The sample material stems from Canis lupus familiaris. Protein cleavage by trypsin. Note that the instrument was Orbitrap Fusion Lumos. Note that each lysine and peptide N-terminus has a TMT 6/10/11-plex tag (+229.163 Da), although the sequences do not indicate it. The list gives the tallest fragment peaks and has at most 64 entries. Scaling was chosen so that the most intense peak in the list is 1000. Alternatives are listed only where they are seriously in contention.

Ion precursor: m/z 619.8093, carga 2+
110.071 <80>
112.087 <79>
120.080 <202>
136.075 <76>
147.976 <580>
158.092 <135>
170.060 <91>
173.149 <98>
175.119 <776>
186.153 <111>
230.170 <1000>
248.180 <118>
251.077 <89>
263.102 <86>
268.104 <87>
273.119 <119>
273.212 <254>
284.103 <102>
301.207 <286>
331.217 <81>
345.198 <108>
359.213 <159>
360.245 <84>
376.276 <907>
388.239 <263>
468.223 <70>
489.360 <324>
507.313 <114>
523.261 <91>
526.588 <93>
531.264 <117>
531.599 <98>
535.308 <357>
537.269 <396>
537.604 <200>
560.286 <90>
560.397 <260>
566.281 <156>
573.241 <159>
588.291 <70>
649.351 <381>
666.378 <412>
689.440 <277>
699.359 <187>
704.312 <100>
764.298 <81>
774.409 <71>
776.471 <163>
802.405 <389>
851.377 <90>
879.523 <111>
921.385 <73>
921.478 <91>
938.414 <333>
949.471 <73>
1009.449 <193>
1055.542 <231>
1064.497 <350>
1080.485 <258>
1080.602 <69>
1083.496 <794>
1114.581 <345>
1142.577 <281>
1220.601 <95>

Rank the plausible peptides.
ASFNH(ox)FDR (0.90)

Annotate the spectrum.
230.170 [intact tag], 175.119 [y1+], 802.405 [b5+], 649.351 [b4+], 535.308 [b3+], 1064.497 [b7+], 938.414 [y7+], 301.207 [b1+], 388.239 [b2+], 273.212 [a1+], 120.080 [Imm-F], 573.241 [y4-NH3+], 158.092 [y1-NH3+], 273.119 [y2-NH3+], 507.313 [a3+], 704.312 [y5+], 921.478 [a6+], 851.377 [y6+], 360.245 [a2+], 110.071 [Imm-H], 112.087 [Imm-R-NH3], 921.385 [y7-NH3+], 949.471 [b6+], 774.409 [a5+]

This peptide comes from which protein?
Actinin alpha 3 (ACTN3, A0A8I3NN24), residues 907 to 914 (other genes whose proteins hold it: 2).

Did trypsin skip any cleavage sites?
Missed cleavages: none.